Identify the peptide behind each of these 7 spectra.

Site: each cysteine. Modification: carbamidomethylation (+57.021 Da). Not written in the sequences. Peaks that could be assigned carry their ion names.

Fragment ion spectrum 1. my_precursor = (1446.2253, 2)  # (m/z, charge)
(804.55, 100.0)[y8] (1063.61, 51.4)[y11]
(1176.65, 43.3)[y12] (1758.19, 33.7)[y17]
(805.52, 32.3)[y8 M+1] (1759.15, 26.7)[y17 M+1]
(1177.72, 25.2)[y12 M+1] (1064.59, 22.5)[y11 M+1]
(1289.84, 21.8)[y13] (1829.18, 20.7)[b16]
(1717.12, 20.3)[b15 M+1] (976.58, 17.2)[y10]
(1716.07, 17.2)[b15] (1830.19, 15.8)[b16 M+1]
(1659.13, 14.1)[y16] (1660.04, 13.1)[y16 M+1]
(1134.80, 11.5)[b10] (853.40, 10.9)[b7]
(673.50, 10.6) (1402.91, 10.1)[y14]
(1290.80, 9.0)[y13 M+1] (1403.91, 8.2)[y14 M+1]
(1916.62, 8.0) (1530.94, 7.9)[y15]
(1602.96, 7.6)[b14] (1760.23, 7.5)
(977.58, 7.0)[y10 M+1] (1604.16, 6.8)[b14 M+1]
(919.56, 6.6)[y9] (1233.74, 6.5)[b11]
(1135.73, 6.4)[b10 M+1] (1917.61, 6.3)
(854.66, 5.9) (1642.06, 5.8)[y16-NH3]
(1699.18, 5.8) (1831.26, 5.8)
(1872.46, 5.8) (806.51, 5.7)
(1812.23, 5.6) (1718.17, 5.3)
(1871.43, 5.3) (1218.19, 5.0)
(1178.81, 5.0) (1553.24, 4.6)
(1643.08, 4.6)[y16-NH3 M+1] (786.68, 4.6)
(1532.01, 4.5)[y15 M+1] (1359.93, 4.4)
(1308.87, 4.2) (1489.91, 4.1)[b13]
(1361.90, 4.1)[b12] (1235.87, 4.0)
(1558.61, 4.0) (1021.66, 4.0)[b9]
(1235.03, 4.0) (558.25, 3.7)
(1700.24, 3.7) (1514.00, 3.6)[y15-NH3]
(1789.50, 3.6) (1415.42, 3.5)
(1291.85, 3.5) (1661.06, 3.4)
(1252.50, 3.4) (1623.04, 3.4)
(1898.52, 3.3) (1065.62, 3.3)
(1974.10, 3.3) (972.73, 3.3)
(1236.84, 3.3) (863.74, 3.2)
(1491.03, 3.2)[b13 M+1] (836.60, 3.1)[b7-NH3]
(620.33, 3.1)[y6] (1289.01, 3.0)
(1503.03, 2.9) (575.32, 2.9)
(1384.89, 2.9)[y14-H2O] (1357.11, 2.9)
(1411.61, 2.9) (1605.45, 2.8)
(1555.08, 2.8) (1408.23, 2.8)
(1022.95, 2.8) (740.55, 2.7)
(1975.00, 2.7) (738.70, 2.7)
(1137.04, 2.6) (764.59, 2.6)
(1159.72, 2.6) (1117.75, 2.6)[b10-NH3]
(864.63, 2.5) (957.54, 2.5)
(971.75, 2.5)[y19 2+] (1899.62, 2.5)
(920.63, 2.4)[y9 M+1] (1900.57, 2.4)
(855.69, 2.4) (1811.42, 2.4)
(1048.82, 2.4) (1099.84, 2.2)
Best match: FEINAYDPAIVQQLILSGDPSSGVDSR
Reliability: 99%

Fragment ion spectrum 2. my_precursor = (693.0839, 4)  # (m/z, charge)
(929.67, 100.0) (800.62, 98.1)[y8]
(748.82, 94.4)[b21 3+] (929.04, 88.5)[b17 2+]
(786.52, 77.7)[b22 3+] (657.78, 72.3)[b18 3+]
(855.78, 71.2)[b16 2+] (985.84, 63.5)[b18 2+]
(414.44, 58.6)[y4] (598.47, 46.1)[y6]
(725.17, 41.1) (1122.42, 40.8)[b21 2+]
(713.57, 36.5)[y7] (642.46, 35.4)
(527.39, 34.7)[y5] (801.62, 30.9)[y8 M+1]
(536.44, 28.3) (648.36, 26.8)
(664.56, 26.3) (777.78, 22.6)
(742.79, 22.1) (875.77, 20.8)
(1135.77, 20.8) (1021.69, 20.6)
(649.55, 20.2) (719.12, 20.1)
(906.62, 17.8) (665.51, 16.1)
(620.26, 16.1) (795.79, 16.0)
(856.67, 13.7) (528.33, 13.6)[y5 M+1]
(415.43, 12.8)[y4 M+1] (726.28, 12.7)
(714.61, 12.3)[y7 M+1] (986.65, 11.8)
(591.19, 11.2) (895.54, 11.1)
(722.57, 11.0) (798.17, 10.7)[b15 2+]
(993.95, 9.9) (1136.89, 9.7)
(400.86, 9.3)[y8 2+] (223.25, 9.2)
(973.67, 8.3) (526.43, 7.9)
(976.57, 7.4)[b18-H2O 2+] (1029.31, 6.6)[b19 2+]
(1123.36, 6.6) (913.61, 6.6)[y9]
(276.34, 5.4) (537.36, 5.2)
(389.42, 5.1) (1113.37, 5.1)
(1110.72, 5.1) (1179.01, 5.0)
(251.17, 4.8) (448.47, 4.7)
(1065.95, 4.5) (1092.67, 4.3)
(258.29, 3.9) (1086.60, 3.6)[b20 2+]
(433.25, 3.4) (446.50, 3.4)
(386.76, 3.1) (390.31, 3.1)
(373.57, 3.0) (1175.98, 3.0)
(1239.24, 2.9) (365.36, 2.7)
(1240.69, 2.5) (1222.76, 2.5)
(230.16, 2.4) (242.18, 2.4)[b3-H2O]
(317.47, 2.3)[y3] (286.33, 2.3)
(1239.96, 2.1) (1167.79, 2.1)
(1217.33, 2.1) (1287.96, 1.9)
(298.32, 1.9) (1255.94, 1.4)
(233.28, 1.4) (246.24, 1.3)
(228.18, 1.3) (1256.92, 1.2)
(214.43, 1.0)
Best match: GSDPSTHQRPPSEM(+15.99)ADFLSDAIPGLK
Reliability: 90%

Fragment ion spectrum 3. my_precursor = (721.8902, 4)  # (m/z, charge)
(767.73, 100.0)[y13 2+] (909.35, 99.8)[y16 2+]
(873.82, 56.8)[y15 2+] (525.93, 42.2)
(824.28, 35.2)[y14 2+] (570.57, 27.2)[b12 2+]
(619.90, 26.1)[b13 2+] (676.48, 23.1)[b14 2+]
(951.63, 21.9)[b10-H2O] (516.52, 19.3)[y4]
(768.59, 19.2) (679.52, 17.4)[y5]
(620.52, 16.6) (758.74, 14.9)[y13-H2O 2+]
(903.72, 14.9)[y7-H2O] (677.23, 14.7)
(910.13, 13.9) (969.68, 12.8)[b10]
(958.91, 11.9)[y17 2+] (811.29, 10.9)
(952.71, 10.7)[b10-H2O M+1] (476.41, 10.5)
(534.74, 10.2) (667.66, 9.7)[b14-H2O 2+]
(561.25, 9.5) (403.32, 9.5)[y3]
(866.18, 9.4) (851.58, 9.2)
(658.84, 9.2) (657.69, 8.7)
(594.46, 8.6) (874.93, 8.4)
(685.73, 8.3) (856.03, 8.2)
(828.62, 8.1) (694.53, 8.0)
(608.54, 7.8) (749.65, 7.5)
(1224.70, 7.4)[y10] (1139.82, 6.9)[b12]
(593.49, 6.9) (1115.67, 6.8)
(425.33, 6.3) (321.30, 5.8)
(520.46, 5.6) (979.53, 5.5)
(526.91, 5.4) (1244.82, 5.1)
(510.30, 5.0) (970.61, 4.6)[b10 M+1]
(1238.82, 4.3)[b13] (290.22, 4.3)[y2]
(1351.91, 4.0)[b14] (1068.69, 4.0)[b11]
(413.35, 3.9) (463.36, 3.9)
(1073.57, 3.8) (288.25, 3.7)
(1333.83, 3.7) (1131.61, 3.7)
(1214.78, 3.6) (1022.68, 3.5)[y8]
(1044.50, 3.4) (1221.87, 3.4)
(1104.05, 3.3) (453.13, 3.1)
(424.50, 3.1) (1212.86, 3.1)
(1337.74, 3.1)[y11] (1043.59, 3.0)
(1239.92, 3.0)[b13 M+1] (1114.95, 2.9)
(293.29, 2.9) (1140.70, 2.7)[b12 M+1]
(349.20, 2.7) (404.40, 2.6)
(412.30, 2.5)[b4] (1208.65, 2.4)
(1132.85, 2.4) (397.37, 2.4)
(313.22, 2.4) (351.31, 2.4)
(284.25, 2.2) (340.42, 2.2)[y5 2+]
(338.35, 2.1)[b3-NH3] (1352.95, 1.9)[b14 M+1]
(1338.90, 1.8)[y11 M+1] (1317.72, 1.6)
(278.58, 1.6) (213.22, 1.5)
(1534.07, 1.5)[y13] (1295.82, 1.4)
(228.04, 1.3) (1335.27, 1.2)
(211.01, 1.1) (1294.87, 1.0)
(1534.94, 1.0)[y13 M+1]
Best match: QILGQLDGGSVAVLPVIDSTNQYLLDR
Reliability: 99%

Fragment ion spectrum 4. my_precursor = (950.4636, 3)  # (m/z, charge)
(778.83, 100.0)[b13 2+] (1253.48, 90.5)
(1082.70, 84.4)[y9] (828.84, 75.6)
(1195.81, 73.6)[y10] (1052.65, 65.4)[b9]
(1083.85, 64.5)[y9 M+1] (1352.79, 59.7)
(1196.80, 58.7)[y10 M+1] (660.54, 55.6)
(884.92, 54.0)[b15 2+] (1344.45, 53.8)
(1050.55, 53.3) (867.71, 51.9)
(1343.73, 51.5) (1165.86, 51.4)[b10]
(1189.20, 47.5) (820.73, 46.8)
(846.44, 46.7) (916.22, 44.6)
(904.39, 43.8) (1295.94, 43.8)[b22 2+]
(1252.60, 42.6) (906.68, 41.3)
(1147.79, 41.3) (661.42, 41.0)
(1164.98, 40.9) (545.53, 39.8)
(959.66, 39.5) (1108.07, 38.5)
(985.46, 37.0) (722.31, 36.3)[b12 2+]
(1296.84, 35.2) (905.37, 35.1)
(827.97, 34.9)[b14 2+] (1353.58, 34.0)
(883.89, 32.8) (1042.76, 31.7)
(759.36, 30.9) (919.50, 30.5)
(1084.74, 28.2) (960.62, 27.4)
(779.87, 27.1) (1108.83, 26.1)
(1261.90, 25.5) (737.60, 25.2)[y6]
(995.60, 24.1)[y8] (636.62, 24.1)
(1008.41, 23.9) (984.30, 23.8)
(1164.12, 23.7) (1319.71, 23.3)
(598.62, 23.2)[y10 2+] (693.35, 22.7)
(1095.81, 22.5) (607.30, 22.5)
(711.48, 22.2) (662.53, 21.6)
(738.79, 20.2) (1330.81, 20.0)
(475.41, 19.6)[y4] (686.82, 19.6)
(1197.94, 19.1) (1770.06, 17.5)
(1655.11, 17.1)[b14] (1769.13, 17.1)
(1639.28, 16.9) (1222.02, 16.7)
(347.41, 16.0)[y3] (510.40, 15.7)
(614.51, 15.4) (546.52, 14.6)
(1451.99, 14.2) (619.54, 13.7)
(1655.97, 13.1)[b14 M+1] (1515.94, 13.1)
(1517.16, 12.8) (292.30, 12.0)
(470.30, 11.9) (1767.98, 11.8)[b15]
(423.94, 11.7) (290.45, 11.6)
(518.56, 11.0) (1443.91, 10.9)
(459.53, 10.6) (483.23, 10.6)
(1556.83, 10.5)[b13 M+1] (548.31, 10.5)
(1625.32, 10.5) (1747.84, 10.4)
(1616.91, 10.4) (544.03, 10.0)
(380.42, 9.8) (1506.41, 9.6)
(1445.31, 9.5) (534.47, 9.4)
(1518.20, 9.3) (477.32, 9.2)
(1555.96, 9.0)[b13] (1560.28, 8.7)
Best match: LTDDTDPFFLYNLVISEEDFQSLK
Reliability: 90%

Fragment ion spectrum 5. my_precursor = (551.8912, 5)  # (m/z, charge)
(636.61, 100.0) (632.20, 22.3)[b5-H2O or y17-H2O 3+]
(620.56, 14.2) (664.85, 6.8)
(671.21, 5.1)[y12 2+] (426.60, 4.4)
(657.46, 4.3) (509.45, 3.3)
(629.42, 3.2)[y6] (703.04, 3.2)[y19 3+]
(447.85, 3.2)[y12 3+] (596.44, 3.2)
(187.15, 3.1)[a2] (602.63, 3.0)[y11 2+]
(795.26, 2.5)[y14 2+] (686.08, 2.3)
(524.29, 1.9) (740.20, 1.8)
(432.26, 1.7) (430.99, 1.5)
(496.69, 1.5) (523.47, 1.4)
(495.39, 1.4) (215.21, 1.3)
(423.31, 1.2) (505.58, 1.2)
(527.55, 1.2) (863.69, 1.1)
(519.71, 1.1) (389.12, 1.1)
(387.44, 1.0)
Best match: TLCM(+15.99)QHGPLITFHLNLPHGNALVR
Reliability: 85%

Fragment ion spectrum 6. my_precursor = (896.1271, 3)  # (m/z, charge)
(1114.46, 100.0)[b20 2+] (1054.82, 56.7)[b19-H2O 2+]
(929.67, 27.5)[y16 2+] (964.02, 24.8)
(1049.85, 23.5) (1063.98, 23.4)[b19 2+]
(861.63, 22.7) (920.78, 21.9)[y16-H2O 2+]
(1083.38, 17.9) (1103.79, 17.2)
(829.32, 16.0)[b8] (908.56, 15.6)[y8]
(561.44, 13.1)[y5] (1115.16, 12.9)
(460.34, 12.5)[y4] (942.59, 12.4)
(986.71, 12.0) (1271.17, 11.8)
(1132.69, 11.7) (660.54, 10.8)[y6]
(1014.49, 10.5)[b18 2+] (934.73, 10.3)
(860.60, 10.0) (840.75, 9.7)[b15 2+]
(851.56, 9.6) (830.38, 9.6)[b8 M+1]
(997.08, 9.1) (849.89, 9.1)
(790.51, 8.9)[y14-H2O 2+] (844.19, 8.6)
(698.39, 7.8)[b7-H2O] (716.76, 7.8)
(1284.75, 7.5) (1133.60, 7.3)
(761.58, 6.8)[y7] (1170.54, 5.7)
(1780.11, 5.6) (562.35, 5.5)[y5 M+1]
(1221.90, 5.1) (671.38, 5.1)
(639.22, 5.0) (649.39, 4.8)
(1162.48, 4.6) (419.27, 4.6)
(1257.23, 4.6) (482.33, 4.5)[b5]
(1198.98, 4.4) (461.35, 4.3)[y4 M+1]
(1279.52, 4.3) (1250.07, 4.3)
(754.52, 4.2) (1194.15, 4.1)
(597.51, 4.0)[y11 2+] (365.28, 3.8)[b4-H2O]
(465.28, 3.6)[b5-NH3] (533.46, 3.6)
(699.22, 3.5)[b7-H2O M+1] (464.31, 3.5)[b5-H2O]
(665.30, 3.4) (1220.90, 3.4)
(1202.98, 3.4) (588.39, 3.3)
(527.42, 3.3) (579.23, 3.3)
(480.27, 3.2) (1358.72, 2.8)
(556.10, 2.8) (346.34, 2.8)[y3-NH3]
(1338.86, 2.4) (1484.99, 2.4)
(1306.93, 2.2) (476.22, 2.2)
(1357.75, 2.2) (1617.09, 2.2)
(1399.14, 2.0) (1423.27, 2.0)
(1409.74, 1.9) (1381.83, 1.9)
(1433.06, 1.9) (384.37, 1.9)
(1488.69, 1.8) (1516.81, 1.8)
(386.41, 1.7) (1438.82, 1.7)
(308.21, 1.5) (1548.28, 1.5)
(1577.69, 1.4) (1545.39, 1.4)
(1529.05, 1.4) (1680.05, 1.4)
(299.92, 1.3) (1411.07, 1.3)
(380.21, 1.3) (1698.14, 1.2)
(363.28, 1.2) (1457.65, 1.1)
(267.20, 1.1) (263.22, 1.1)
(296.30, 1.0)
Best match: (-17.03)-QGLTVSFIPYFKEEGVFTVTPDTK
Reliability: 99%

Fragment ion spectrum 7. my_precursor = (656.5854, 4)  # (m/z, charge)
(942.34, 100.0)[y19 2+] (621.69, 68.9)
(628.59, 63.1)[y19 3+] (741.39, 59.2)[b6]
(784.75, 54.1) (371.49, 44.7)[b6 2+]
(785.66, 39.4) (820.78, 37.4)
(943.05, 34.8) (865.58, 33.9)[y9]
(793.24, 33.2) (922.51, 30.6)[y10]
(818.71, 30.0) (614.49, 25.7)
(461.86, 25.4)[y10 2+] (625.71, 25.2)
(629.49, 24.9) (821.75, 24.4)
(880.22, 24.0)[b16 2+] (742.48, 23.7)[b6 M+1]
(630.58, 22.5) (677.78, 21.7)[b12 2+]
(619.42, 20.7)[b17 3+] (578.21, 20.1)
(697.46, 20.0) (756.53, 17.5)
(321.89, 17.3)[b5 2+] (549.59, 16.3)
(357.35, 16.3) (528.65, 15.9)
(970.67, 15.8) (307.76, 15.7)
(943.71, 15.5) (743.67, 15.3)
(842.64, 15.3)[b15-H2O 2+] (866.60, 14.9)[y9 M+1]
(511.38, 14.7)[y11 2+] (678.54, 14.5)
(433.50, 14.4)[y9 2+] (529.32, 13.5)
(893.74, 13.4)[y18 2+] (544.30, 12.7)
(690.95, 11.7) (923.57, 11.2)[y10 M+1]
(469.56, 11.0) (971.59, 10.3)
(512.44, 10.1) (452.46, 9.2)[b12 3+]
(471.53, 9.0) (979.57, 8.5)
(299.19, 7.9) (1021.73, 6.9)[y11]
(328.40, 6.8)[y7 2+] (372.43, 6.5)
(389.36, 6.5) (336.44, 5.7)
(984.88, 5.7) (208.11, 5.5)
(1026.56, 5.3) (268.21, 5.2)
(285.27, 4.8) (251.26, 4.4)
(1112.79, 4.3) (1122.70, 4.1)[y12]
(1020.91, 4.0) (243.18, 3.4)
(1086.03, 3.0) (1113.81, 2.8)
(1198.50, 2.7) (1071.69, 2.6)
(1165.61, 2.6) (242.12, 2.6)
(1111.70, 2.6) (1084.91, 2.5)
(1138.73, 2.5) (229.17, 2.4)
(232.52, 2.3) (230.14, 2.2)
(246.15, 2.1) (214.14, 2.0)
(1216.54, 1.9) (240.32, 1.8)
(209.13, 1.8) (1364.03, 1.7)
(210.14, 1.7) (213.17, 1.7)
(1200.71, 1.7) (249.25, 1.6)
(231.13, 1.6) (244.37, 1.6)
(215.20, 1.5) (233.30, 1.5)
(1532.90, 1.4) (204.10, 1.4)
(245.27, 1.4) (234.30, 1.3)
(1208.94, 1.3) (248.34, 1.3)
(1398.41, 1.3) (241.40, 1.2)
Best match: YRGQHVPGSPFQFTVGPLGEGGAHK
Reliability: 95%

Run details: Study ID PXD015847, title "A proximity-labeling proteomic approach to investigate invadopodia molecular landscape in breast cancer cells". The analysed material came from Homo sapiens. BioID proximity biotinylation was used to map the in-cell neighbours of the invadopodia protein Tks5 in MDA-MB-231 breast cancer cells seeded on gelatin. Biotinylated proteins captured from cells expressing full-length Tks5-BirA*, PX-domain-deleted Tks5-BirA* (short form, not localized to invadopodia) or BirA* alone were compared by label-free quantification, with biological duplicates each injected three times. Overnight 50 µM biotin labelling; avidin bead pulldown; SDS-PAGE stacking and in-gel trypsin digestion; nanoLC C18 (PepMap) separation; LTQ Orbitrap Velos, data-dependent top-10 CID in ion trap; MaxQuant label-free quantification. Proteins were digested with trypsin. The instrument used was LTQ Orbitrap Velos. The fragment scans are low resolution (about ±0.5 m/z).